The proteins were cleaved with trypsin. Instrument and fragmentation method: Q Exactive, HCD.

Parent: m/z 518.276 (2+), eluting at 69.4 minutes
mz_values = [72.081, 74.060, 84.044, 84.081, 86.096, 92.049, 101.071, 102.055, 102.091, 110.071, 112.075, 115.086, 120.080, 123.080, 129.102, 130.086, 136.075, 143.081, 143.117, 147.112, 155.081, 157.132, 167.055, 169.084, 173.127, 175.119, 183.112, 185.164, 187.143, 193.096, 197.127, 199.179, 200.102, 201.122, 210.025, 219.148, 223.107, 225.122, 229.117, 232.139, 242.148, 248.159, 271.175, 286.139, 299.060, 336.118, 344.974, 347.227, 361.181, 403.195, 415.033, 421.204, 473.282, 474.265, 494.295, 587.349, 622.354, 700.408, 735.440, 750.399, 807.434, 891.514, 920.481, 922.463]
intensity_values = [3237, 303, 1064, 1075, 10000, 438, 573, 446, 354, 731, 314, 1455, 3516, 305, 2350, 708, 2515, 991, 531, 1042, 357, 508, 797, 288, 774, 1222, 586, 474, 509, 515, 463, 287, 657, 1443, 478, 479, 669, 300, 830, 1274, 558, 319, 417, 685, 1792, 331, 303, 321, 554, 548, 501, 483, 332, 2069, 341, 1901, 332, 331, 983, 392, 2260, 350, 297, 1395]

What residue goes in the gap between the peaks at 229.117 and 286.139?
The gap equals 57.022 and corresponds to glycine (G), which has a residue mass of 57.021.

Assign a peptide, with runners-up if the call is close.
LDGYILEGR 0.99

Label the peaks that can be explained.
175.119 = y1, 232.139 = y2, 361.181 = y3, 474.265 = y4, 587.349 = y5, 807.434 = y7, 922.463 = y8, 229.117 = b2, 286.139 = b3, 201.122 = a2, 336.118 = internal DGY, 84.044 = immonium E-H2O, 86.096 = immonium L/I, 102.055 = immonium E, 136.075 = immonium Y

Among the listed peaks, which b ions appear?
b2 and b3.

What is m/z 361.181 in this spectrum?
The ion y3 gives the peak at m/z 361.181; it corresponds to the last 3 residues (EGR), charge 1+.

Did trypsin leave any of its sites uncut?
Missed cleavages: none.

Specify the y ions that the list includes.
y1, y2, y3, y4, y5, y7 and y8.